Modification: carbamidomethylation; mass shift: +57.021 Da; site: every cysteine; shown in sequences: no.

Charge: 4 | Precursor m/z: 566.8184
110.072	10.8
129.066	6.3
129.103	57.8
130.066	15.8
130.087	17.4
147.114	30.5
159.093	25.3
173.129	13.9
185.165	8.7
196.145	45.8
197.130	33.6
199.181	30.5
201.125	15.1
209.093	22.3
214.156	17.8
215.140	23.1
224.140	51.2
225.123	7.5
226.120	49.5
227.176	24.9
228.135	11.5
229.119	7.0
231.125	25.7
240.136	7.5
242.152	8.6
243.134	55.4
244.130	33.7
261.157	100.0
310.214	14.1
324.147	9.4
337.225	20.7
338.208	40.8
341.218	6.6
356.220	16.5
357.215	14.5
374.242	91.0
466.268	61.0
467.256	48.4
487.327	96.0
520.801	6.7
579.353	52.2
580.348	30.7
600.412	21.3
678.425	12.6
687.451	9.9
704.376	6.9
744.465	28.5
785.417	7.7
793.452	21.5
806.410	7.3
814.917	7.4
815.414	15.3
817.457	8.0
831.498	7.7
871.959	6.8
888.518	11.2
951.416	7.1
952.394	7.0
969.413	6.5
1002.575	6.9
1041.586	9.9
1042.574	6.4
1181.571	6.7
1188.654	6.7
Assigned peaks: 110.072 (immonium H); 129.103 (y1-H2O); 130.087 (y1-NH3); 147.114 (y1); 159.093 (immonium W); 173.129 (int SL-CO); 199.181 (int LL-CO); 201.125 (int SL); 214.156 (a2); 215.140 (int LE-CO); 224.140 (b2-H2O); 225.123 (b2-NH3); 227.176 (int LL); 228.135 (int LN); 242.152 (b2); 243.134 (int LE); 244.130 (y2-NH3); 261.157 (y2); 324.147 (int HW); 337.225 (b3-H2O); 338.208 (b3-NH3); 341.218 (int LLN); 356.220 (int LLE); 357.215 (y3-NH3); 374.242 (y3); 466.268 (b4-H2O); 467.256 (b4-NH3); 487.327 (y4); 579.353 (b5-H2O); 600.412 (y5); 678.425 (b6-H2O); 744.465 (y7); 793.452 (b7-H2O); 831.498 (y8); 888.518 (y9); 1188.654 (y11)
Peptide: QLLELVDKHWNGSGSLLLNK
Estimated probability: 99%
Lower-ranked matches: n/a
Formula: C102H166N28O30
Precursor mass error: +5.3 ppm
Backbone bonds with an ion: 10 of 19
From protein: Leucine-rich repeat-containing protein 36 (LRRC36, Q1X8D7)
Residues: 531-550
Organism: Homo sapiens
Order taken from the database: Q1-L2, L3-H9, W10-N11, G14-S15

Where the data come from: Taxon: Homo sapiens. Peptides were generated by digestion with trypsin. The spectra were recorded with HCD fragmentation.